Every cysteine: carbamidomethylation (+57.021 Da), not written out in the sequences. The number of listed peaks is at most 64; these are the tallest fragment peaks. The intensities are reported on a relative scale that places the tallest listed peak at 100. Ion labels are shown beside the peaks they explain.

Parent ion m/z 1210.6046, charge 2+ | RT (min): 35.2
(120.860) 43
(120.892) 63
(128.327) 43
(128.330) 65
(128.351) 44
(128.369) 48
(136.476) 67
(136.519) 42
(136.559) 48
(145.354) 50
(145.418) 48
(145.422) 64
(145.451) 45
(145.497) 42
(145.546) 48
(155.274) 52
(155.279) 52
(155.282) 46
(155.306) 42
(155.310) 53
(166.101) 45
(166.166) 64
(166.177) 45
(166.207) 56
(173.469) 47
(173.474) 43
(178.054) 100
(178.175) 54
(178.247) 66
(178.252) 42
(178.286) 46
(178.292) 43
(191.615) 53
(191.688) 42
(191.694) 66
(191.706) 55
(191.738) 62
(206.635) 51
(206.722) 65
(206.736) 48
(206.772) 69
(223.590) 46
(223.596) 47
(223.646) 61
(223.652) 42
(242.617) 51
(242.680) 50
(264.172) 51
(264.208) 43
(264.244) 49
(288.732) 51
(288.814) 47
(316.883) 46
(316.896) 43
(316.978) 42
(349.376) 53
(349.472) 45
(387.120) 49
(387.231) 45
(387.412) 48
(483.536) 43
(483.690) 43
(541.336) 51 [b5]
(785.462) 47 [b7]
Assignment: DKLLALMSESDWDDVINTNLK - 0.60
Observed mass: 2419.195 Da

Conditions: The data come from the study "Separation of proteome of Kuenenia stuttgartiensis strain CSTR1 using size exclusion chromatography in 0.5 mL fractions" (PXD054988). Source organism: Candidatus Kuenenia stuttgartensis. The sample: run type: fraction series; strain: CSTR1; material: cell extract; extract: size exclusion fraction F3 (0.5 mL); fraction: F3. Digestion of the proteins employed trypsin. Precursors were fragmented using HCD; instrument: Orbitrap Fusion.